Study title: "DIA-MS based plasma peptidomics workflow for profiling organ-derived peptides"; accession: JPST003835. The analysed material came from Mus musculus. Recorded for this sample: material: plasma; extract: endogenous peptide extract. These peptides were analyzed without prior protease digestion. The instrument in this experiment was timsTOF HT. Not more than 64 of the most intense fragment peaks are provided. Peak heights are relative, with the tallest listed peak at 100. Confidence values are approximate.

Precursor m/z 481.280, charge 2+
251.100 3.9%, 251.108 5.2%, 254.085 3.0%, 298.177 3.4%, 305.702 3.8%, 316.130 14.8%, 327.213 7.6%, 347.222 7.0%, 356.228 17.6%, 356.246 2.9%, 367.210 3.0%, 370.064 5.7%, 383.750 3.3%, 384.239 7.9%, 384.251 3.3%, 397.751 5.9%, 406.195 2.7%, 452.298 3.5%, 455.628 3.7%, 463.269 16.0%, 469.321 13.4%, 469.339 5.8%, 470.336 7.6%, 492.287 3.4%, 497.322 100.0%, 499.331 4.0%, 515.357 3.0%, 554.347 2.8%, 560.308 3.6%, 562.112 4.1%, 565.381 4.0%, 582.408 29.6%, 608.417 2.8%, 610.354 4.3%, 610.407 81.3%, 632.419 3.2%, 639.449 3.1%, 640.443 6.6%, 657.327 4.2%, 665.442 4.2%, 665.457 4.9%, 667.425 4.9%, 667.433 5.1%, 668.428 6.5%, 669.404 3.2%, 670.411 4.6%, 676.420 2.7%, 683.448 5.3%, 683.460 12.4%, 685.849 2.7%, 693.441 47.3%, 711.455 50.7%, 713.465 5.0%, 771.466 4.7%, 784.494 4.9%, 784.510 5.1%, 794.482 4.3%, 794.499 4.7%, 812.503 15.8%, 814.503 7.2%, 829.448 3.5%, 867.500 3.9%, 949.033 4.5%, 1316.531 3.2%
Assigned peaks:
251.108	y2
327.213	b3
384.239	b4
497.322	b5
610.407	b6
711.455	b7
356.228	b7²⁺
812.503	b8
367.210	b4-NH3
693.441	b7-H2O
347.222	b7-H2O²⁺
794.499	b8-H2O
397.751	b8-H2O²⁺
582.408	a6
683.460	a7
784.510	a8
Candidate: RGLGILTTM [fair]; else RNIILTTM [speculative]